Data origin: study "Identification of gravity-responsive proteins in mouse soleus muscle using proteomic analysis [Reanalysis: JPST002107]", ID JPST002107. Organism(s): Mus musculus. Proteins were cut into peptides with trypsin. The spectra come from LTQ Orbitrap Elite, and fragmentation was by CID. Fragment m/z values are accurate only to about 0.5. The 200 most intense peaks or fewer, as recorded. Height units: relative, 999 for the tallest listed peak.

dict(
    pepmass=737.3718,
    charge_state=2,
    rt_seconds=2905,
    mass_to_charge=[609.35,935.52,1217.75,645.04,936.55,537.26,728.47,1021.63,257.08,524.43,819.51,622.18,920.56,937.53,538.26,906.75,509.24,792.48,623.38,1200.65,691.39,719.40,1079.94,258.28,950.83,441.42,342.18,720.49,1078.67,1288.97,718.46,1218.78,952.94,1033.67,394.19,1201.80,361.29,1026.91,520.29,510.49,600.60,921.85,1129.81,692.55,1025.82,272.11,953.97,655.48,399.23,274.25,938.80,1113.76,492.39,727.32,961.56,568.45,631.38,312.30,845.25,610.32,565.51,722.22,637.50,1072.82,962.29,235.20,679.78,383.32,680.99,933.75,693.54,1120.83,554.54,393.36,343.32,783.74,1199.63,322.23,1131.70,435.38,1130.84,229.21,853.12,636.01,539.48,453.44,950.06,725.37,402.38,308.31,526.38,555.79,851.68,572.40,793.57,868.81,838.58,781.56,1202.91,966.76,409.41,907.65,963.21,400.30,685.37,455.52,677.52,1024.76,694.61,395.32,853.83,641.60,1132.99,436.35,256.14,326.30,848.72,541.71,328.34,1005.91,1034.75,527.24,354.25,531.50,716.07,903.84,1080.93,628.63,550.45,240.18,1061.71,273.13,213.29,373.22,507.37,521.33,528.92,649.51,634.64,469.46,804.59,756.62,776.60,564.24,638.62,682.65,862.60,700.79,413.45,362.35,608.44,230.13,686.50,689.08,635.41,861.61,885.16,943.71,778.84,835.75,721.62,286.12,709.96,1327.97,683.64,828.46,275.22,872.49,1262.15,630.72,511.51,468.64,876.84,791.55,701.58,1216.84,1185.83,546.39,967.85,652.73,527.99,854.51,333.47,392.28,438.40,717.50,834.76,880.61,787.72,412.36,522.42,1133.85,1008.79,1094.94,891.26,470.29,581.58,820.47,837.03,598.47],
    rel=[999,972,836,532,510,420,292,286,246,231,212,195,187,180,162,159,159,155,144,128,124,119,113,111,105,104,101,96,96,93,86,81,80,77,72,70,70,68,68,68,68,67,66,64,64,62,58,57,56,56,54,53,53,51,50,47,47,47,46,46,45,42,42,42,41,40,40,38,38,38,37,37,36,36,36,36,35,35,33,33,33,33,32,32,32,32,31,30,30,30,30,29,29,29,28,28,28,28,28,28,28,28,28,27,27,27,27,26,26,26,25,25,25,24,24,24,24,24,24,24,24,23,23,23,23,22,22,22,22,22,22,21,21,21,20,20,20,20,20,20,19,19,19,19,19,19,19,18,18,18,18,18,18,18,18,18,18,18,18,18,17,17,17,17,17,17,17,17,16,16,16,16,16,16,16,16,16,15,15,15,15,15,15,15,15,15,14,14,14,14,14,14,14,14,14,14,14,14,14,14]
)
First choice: (cam)-GAAPVDSPVVYADR
Certainty: fair
Close rivals: none
Ions assigned: y3 = 361.29 | y4 = 524.43 | y7 = 819.51 | y8 = 906.75 | y9 = 1021.63 | y11 = 1217.75 | y11++ = 609.35 | y12 = 1288.97 | y12++ = 645.04 | b3 = 257.08 | b4 = 354.25 | b5 = 453.44 | b6 = 568.45 | b7 = 655.48 | b9 = 851.68 | b10 = 950.83 | b11 = 1113.76 | y11-NH3 = 1200.65 | b5-H2O = 435.38 | b6-H2O = 550.45 | b7-H2O = 637.50 | a3 = 229.21 | a4 = 326.30 | parent-H2O++ = 728.47 | y3 isotope = 362.35 | b7-H2O isotope = 638.62 | y7 isotope = 820.47 | y8 isotope = 907.65 | y11-NH3 isotope = 1201.80 | y11 isotope = 1218.78